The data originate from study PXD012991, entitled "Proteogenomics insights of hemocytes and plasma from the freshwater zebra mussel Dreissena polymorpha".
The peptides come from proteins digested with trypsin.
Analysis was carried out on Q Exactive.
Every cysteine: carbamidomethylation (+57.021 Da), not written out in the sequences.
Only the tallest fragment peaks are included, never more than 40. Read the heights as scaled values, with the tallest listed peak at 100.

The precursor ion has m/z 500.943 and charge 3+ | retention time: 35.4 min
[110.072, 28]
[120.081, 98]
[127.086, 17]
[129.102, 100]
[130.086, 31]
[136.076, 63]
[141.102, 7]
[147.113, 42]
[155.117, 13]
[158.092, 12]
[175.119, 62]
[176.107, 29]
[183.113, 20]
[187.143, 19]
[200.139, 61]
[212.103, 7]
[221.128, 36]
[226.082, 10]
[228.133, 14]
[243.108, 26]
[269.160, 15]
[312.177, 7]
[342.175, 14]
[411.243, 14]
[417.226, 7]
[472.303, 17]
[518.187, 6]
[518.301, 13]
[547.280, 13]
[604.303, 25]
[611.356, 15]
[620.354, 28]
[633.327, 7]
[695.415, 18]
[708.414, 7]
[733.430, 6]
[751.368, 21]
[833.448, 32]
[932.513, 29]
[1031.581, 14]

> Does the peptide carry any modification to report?
No, there is none to report.

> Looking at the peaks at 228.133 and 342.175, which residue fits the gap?
Taking the difference yields 114.042, in agreement with asparagine (N), residue mass 114.043.

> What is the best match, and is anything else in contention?
1. NINQVVSIDKNTR - firm

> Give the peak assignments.
175.119 = y1 | 200.139 = a2 | 833.448 = y7 | 932.513 = y8 | 228.133 = b2 | 1031.581 = y9 | 342.175 = b3 | 518.301 = y4 | 158.092 = y1-NH3 | 417.226 = y7^2 | 633.327 = y5

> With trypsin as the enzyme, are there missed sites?
After K10; 1 in total.